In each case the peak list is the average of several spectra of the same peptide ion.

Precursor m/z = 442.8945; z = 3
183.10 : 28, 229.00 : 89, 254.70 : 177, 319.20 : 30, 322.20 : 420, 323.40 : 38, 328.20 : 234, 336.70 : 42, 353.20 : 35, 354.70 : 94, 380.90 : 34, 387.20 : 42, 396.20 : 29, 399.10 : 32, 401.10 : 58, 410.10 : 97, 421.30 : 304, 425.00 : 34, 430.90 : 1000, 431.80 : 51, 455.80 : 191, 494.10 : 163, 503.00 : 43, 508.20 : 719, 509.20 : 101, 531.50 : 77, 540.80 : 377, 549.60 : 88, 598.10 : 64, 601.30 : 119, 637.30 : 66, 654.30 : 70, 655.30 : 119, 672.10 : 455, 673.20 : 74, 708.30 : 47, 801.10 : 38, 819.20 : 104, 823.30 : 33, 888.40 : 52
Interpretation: LDGLSDAFSVFR (0.99)
Mods: none
Molecular formula: C60H91N15O19
Protein: Succinate dehydrogenase iron-sulfur subunit (sdhB, P07014)
Species: Escherichia coli
Order not shown by the fragments: L1-D2, G3-L4, S5-D6, S9-V10, F11-R12
Peak identities:
322.20 y2 +FR
508.20 y4 +SV
254.70 y4^2
655.30 y5 +F
549.60 y10^2
229.00 b2 +LD
399.10 b4 +GL
601.30 b6 +SD
672.10 b7 +A
336.70 b7^2
819.20 b8 +F
410.10 b8^2
637.30 y5-18
708.30 y6-18
354.70 y6-18^2
823.30 y7-18
455.80 y8-18^2
540.80 y10-18^2
654.30 b7-18
401.10 b8-18^2
888.40 b9-18
494.10 b10-18^2
421.30 y3 or y7^2
509.20 y4 M+1
673.20 b7 M+1

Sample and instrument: The analysed material came from Escherichia coli. MS/MS fragmentation: CID. Expect fragment mass errors of up to 0.5 m/z.